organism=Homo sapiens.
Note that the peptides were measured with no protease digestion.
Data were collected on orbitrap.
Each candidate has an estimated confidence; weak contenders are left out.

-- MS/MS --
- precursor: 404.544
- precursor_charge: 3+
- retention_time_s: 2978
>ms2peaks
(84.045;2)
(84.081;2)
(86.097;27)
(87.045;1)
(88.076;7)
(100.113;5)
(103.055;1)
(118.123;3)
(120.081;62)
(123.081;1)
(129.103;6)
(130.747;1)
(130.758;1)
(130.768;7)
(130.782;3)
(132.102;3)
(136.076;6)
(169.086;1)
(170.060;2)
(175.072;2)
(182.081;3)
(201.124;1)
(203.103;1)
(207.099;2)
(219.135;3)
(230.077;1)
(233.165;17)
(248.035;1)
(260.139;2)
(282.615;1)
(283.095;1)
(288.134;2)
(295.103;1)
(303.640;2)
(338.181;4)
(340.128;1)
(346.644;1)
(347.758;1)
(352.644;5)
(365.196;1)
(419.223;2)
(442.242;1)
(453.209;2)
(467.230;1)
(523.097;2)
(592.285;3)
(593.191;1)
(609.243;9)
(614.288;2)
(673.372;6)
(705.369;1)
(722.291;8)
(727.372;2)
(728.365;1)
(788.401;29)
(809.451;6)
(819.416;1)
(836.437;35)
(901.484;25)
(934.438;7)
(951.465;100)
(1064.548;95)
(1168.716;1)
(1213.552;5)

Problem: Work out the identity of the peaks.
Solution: immonium L/I = 86.097, immonium F = 120.081, immonium Y = 136.076, y1 = 182.081, int DN = 230.077, a2 = 233.165, y2 = 338.181, y3 = 453.209, y7-H2O++ = 467.230, y4-NH3 = 592.285, y5-NH3 = 705.369, y6-NH3 = 819.416, y6 = 836.437, y7-NH3 = 934.438, y7 = 951.465, y8 = 1064.548

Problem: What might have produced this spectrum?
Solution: FIDNLRDRY [very high, 99%]

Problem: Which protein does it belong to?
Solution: Collagen alpha-1(VI) chain (COL6A1, P12109), residues 69 to 77.

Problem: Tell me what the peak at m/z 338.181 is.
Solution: The identity of the m/z 338.181 peak is y2: the last 2 residues (RY), charge 1+.

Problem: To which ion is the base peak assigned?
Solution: The ion y7 accounts for m/z 951.465: the last 7 residues (DNLRDRY), charge 1+.

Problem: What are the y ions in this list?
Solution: y1, y2, y3, y6, y7 and y8.